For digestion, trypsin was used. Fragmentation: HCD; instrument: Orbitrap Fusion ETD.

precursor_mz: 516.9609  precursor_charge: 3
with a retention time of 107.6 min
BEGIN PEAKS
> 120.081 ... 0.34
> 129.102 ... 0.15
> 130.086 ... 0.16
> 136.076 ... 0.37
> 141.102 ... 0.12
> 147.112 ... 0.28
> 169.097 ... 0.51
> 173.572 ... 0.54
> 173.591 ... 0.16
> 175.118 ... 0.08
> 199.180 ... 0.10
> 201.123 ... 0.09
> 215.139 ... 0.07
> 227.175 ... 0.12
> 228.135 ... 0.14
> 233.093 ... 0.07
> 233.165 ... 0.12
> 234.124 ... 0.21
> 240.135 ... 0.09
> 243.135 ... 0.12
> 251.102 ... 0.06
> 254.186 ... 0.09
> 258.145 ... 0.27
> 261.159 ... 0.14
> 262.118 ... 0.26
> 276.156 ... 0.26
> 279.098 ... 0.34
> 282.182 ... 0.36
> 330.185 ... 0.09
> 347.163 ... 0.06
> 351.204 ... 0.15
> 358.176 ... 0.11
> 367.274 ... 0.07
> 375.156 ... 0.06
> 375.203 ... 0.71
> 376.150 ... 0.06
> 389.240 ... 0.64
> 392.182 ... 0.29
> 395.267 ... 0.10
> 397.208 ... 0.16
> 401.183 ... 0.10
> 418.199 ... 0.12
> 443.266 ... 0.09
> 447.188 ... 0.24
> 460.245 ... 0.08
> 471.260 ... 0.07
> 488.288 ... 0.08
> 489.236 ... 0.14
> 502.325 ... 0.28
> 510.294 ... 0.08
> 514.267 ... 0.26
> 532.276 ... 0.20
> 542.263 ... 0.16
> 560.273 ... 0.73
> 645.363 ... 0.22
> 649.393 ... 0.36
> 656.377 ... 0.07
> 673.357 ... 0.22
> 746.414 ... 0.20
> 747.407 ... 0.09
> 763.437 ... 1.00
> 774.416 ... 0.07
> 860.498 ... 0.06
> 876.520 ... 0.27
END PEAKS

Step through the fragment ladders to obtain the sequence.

Taking the precursor at m/z 516.9609 with its charge of 3+, we get a neutral mass of 1547.861 Da.

From a start of water plus a proton (19.018), the y ions read from the C-terminal end:
y1 147.112: +128.094 = K
y2 276.156: +129.044 = E
y3 389.240: +113.084 = L/I
y4 502.325: +113.085 = L/I
y5 649.393: +147.068 = F
y6 763.437: +114.044 = N
y7 876.520: +113.083 = L/I
Between the last y ion and the whole peptide (MH+): 672.35 = an unassigned stretch

b series (read from the N-terminus; start 1.007, a proton):
b2 279.098: +278.091 = a mass that would fit D + Y, or F + M, or M + M(+15.99)
b3 392.182: +113.084 = L/I
b4 489.236: +97.054 = P
b5 560.273: +71.037 = A
b6 673.357: +113.084 = L/I

Combined: [gap 278.091]LPALLNFLLEK. These steps give only the mass of each gap. L stands for leucine or isoleucine, which have the same mass.

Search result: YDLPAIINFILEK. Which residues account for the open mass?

- YD: calculated 278.090, observed 278.091
The peptide's calculated mass is 1547.860 Da.

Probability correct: 99%
What each peak is: 763.437 y6 | 560.273 b5 | 375.203 int(INF) | 389.240 y3 | 169.097 int(PA) | 136.076 Imm-Y | 649.393 y5 | 282.182 int(LPA) | 120.081 Imm-F | 279.098 b2 | 392.182 b3 | 502.325 y4 | 147.112 y1 | 876.520 y7 | 258.145 y2-18 | 276.156 y2 | 262.118 int(NF) | 673.357 b6 | 645.363 a6 | 234.124 int(NF-28) | 532.276 a5 | 746.414 y6-17 | 542.263 b5-18 | 397.208 int(DLPA) | 130.086 y1-17 | 129.102 y1-18 | 228.135 int(IN) | 489.236 b4 | 261.159 int(FI) | 243.135 int(LE) | 227.175 int(II) | 141.102 int(PA-28) | 233.165 int(FI-28) | 395.267 int(LPAI) | 199.180 int(II-28) | 488.288 int(IINF) | 215.139 int(LE-28) | 656.377 int(PAIINF) | 251.102 a2